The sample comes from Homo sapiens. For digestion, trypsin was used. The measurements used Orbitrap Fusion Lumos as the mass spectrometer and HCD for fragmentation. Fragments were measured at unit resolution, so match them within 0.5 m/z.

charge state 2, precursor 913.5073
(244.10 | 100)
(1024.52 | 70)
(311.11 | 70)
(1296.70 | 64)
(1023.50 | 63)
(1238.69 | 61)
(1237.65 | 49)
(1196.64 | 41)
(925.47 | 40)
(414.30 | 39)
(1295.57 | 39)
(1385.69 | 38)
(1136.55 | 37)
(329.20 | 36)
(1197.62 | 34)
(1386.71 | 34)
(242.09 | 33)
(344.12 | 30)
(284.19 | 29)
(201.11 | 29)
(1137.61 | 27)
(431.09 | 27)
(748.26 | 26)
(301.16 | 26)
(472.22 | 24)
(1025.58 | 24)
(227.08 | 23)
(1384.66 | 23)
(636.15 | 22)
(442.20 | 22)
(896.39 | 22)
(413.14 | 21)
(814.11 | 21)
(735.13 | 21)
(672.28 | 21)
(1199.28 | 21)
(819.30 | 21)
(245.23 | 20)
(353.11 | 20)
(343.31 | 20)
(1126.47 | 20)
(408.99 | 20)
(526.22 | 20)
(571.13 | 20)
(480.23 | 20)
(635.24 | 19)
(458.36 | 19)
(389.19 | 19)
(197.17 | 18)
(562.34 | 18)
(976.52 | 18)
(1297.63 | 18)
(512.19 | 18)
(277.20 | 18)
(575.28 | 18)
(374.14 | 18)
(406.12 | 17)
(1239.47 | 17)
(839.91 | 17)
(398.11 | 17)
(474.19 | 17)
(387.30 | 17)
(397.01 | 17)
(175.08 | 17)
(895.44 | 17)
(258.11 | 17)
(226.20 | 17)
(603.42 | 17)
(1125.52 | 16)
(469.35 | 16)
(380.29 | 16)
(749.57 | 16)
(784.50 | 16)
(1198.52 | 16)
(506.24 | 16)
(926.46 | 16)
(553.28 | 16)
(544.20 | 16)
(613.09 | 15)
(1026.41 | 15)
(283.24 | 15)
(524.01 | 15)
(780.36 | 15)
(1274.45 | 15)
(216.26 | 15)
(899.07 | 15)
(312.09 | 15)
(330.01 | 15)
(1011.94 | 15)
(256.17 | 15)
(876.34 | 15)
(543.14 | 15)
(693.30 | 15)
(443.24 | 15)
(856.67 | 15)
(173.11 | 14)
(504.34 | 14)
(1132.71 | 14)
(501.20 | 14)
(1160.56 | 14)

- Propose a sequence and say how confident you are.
  1. LGASLFTIGFAIYEVPK | 0.99

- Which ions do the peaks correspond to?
  227.08 y2-NH3, 242.09 b3, 244.10 y2, 301.16 a4, 311.11 b4-H2O, 329.20 b4, 343.31 y3, 442.20 b5, 472.22 y4, 512.19 y9^2+, 635.24 y5, 672.28 b7-H2O, 748.26 y6, 749.57 y13^2+, 1023.50 y9, 1136.55 y10, 1137.61 y10 iso1, 1237.65 y11, 1384.66 y12